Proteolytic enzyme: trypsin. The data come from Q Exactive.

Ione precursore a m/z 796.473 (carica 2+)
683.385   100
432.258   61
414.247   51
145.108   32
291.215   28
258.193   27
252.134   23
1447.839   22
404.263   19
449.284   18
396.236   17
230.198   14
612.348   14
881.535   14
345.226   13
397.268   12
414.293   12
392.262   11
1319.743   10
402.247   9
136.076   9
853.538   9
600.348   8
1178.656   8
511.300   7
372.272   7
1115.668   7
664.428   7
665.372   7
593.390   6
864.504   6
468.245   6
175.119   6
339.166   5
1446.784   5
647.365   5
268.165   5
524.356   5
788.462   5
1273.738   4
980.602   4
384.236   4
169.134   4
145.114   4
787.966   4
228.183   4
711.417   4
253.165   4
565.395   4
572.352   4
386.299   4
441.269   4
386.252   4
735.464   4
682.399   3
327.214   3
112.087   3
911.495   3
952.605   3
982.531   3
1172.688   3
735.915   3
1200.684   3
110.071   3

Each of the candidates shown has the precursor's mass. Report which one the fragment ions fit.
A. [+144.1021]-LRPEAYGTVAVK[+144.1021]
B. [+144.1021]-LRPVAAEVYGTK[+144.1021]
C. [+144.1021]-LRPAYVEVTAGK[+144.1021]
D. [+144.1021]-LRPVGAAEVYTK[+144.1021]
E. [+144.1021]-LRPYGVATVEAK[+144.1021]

It's B: [+144.1021]-LRPVAAEVYGTK[+144.1021]. Matched fragment ions of the b and y series: 7 for A, 14 for B, 4 for C, 7 for D and 4 for E.

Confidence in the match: 99%
Peaks accounted for: 432.258: y3-NH3 | 145.108: whole tag | 291.215: y1 | 258.193: b1 | 449.284: y3 | 230.198: a1 | 612.348: y4 | 881.535: b7 | 397.268: b2-NH3 | 414.293: b2 | 392.262: y2 | 136.076: immonium Y | 853.538: a7 | 1178.656: y10 | 664.428: b5-NH3 | 593.390: b4-NH3 | 864.504: b7-NH3 | 468.245: int(PVAAE) | 268.165: int(PVA) | 788.462: precursor-NH3²⁺ isotope | 980.602: b8 | 787.966: precursor-NH3²⁺ | 711.417: y5 | 386.299: a2 | 441.269: b7²⁺ | 735.464: b6-NH3 | 112.087: immonium R-NH3 | 911.495: y7 | 952.605: a8 | 982.531: y8 | 1172.688: a10 | 1200.684: b10